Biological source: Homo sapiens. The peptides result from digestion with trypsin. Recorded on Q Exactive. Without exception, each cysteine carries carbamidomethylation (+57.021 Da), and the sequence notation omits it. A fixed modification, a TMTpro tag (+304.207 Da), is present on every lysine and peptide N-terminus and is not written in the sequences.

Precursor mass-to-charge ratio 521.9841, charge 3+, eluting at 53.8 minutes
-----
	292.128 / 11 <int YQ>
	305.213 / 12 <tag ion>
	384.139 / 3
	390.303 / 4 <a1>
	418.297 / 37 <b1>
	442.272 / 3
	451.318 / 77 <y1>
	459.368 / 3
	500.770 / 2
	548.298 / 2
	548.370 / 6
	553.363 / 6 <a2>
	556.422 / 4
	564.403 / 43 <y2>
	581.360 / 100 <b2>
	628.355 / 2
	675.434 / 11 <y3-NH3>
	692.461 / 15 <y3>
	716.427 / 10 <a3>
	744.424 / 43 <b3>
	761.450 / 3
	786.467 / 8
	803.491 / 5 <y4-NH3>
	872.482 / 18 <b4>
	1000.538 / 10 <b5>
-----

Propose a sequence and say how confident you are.
LYYQQLK (firm)

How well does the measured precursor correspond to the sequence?
Against the calculated m/z of 521.9845, the error is -0.8 ppm.

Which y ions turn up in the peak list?
y1, y2 and y3.

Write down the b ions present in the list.
b1, b2, b3, b4 and b5.

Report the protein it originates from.
Ubiquitin carboxyl-terminal hydrolase 7 (USP7, Q93009), residues 876 to 882.